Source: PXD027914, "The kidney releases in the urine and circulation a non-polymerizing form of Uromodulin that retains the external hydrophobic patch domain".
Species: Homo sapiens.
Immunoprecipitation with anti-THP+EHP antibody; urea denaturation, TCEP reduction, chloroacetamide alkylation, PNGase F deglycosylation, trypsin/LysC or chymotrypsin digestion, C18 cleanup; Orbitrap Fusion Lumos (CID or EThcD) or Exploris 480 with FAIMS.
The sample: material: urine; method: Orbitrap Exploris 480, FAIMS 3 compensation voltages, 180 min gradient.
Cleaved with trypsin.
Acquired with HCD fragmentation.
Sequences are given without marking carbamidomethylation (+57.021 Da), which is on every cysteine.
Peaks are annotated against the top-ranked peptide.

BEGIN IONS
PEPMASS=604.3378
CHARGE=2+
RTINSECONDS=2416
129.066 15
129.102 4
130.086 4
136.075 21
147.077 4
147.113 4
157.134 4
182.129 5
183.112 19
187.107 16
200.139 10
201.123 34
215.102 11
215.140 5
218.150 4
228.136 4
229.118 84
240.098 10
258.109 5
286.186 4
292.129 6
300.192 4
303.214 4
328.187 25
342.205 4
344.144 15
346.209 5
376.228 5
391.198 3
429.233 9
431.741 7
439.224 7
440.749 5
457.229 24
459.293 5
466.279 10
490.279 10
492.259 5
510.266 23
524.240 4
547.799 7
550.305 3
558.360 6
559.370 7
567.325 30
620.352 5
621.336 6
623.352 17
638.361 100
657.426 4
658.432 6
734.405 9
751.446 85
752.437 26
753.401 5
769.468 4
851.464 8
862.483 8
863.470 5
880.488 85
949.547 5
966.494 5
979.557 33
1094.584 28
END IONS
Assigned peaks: y1 (147.11); y2 (303.21); y3 (466.28); y4 (567.33); y5 (638.36); y6 (751.45); y6++ (376.23); y7 (880.49); y7++ (440.75); y8 (979.56); y8++ (490.28); y9 (1094.58); y9++ (547.80); b2 (229.12); b3 (328.19); b4 (457.23); y1-H2O (129.10); y1-NH3 (130.09); y2-NH3 (286.19); y5-H2O (620.35); y5-NH3 (621.34); y7-H2O (862.48); y7-NH3 (863.47); y7-H2O++ (431.74); a2 (201.12); a3 (300.19); a4 (429.23); internal-DV-CO (187.11); internal-DV (215.10); internal-VEI (342.21); internal-DVE (344.14); internal-ATYR (492.26); imm. Y (136.08)
Proposed peptide: LDVEIATYRK
Confidence: almost certain
Runners-up: none
Mass error: +0.2 ppm
Backbone bonds with an ion: 9 of 9
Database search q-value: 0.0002
Precursor neutral mass: 1206.661 Da
Order taken from the database: none